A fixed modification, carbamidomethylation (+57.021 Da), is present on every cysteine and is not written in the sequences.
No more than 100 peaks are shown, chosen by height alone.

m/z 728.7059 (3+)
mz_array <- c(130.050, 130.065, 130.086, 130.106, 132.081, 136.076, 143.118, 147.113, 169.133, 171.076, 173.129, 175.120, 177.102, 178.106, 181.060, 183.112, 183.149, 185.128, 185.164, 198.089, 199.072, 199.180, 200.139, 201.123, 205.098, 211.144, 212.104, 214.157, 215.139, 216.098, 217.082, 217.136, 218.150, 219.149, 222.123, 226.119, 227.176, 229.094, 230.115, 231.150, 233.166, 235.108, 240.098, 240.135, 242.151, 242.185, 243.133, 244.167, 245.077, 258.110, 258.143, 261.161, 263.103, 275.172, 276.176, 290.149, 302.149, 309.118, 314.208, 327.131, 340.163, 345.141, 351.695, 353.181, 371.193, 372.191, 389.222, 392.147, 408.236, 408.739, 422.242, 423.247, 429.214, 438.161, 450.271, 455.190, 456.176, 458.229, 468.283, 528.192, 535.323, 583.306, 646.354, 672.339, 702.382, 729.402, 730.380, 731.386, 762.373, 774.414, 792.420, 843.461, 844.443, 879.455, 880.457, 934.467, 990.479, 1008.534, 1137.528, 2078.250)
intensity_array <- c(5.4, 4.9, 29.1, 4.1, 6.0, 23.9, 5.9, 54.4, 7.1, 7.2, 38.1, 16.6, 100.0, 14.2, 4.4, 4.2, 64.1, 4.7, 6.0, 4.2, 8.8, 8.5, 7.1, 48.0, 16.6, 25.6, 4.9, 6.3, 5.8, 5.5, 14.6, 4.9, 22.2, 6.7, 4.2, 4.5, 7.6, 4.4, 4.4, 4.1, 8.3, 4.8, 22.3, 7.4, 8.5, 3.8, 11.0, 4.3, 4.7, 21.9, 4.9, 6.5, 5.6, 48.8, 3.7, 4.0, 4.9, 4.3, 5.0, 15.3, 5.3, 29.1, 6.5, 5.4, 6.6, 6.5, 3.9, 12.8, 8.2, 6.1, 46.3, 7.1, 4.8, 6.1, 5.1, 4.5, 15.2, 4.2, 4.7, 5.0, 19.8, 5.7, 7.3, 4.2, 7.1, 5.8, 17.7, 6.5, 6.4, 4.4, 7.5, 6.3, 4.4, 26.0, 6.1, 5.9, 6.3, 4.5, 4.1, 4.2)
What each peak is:
  147.113 y1 +K
  218.150 y2 +A
  275.172 y3 +G
  422.242 y4 +F
  535.323 y5 +L
  792.420 y7 +EQ
  879.455 y8 +S
  205.098 b2 +GF
  302.149 b3 +P
  934.467 b8
  130.086 y1-NH3
  200.139 y2-H2O
  201.123 y2-NH3
  258.143 y3-NH3
  646.354 y6-NH3
  774.414 y7-H2O
  990.479 y9-NH3
  177.102 a2
  183.149 internal PI-CO
  198.089 internal QS-H2O
  199.072 internal SE-H2O
  211.144 internal PI
  214.157 internal QL-CO
  215.139 internal LE-CO
  216.098 internal QS
  217.082 internal SE
  230.115 internal EQ-CO
  233.166 internal FL-CO
  235.108 internal DF-CO
  240.098 internal EQ-H2O
  242.151 internal QL
  242.185 internal IK
  243.133 internal LE
  245.077 internal ED
  258.110 internal EQ
  261.161 internal FL
  263.103 internal DF
  327.131 internal EQS-H2O
  345.141 internal EQS
  353.181 internal LEQ-H2O
  371.193 internal LEQ
  389.222 internal QLF
  392.147 internal EDF
  468.283 internal PIKE
  583.306 internal PIKED
  730.380 internal PIKEDF
  178.106 a2 isotope
  276.176 y3 isotope
  423.247 y4 isotope
  731.386 internal PIKEDF isotope
  880.457 y8 isotope
Match: GFPIKEDFLEQSEQLFGAK picked at isotope +1, very likely
Calculated mass: 2182.0946 Da; Matched intensity: 71%; Cleavages seen: 10 of 18; Protein match: Alpha-2-antiplasmin (SERPINF2, P08697); Location: 171-189; Taxon: Homo sapiens

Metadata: The sample comes from Homo sapiens. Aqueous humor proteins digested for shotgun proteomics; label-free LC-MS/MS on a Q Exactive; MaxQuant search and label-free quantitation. enzyme=trypsin. Note that fragmentation was by HCD.